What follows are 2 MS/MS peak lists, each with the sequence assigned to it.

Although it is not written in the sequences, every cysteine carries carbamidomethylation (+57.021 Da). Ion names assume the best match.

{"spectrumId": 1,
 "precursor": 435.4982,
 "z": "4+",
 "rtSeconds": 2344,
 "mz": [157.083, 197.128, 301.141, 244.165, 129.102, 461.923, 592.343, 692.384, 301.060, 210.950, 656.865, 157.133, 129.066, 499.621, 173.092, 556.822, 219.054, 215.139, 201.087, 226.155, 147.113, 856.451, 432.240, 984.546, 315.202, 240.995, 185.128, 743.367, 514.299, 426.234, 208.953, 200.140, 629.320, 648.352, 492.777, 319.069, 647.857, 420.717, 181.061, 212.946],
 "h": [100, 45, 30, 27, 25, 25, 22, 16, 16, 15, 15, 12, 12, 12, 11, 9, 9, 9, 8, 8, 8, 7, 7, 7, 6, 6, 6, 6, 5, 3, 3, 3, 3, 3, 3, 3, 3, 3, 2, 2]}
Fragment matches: 147.113 (y1 +K), 244.165 (y2 +P), 315.202 (y3 +A), 514.299 (y5 +AQ), 629.320 (y6 +D), 743.367 (y7 +N), 856.451 (y8 +L), 984.546 (y9 +K), 492.777 (y9 2+), 556.822 (y10 2+ +K), 592.343 (y11 2+ +A), 656.865 (y12 2+ +E), 692.384 (y13 2+ +A), 461.923 (y13 3+), 499.621 (y14 3+ +L), 129.102 (y1-H2O), 226.155 (y2-H2O), 426.234 (y4-NH3), 647.857 (y12-H2O 2+), 648.352 (y12-NH3 2+), 215.139 (a2)
Plausible peptides:
1) EILAEAKKLNDAQAPK [99%]
Modifications: none; Bonds covered: 13 of 15; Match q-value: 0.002; Measured neutral mass: 1737.964 Da

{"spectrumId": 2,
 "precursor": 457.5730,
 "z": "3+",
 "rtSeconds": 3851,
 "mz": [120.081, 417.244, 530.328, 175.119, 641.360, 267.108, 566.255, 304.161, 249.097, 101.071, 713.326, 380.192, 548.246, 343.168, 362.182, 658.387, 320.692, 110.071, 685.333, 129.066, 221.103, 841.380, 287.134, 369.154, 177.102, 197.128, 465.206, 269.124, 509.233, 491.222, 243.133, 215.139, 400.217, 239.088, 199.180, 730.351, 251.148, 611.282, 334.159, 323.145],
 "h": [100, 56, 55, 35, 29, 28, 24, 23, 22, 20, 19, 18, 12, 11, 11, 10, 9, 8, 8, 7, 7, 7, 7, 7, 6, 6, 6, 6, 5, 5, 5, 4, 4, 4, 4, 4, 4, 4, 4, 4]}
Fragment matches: 175.119 (y1 +R), 304.161 (y2 +E), 417.244 (y3 +L), 530.328 (y4 +L), 658.387 (y5 +Q), 267.108 (b2 +EH), 380.192 (b3 +L), 509.233 (b4 +E), 566.255 (b5 +G), 713.326 (b6 +F), 841.380 (b7 +Q), 287.134 (y2-NH3), 400.217 (y3-NH3), 641.360 (y5-NH3), 320.692 (y5-H2O 2+), 249.097 (b2-H2O), 362.182 (b3-H2O), 491.222 (b4-H2O), 548.246 (b5-H2O), 685.333 (a6), 215.139 (int. LE-CO), 243.133 (int. LE), 251.148 (int. HL), 101.071 (imm Q), 110.071 (imm H), 120.081 (imm F)
Plausible peptides:
1) EHLEGFQLLER [99%]
Modifications: none; Bonds covered: 9 of 10; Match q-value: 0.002; Measured neutral mass: 1369.697 Da

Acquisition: Derived from Rattus norvegicus. Affinity purification mass spectrometry identified proteins co-immunoprecipitating with the RNA helicase Upf1 in rat PC12 cells, to find partners with endonuclease activity involved in 3' UTR cleavage of axonal transcripts. Each run holds a Upf1 IP (heavy 18O) mixed with a control IgG IP (light 16O). Cells were naive or NGF-differentiated, with three biological IP replicates and two injections each. Sample conditions: strain: PC12; material: cells; treatment: none (naive); extract: immunoprecipitate, on-bead tryptic digest; mixed pair: Upf1 IP (heavy 18O) and IgG control IP (light 16O). Protein cleavage by trypsin. Instrument and fragmentation method: Q Exactive, HCD.